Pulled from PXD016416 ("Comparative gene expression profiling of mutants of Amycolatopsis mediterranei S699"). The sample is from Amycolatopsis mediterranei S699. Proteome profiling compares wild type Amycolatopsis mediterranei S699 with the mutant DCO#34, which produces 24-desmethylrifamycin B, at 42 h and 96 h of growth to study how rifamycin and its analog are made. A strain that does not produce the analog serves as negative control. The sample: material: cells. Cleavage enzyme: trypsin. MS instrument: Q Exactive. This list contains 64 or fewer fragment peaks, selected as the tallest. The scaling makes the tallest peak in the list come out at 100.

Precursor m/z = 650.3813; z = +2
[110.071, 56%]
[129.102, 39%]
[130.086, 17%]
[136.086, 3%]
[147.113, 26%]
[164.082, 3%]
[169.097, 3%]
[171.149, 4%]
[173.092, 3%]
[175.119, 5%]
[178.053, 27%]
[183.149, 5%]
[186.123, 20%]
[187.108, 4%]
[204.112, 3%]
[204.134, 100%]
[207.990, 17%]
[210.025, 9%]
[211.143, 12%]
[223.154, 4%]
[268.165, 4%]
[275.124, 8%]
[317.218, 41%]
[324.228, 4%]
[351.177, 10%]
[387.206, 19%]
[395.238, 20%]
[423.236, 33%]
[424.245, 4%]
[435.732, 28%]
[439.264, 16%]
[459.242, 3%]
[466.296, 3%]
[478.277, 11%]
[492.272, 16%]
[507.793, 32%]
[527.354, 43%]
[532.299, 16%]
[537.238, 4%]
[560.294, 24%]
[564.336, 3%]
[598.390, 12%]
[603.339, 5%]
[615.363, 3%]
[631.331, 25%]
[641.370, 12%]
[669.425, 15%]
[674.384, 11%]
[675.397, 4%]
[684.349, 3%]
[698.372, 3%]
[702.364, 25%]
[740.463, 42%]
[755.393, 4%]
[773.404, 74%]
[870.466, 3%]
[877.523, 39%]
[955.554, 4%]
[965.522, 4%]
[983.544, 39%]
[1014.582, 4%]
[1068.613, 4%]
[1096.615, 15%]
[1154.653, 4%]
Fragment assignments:
147.113: y1
204.134: y2
317.218: y3
527.354: y5
598.390: y6
669.425: y7
740.463: y8
877.523: y9
439.264: y9²⁺
1014.582: y10
507.793: y10²⁺
564.336: y11²⁺
173.092: b2
423.236: b4
560.294: b5
631.331: b6
702.364: b7
773.404: b8
387.206: b8²⁺
870.466: b9
435.732: b9²⁺
983.544: b10
492.272: b10²⁺
1096.615: b11
129.102: y1-H2O
130.086: y1-NH3
186.123: y2-H2O
187.108: y2-NH3
268.165: b3-H2O
684.349: b7-H2O
755.393: b8-H2O
965.522: b10-H2O
395.238: a4
532.299: a5
603.339: a6
641.370: precursor-H2O²⁺
169.097: int. AP
183.149: int. PL-CO
211.143: int. PL
275.124: int. HH
324.228: int. PLI
351.177: int. HAAA
459.242: int. LHHA
110.071: imm H
Top candidate: ATLHHAAAPLIGK
Conf.: 99%
Calculated monoisotopic mass: 1298.7459 Da
Bond coverage: 11 of 12
Protein match: Orotate phosphoribosyltransferase (pyrE, A0A9R0UG48)
Species: Amycolatopsis mediterranei
Neutral mass: 1298.748 Da
Order not fixed by the main ion series: A1-T2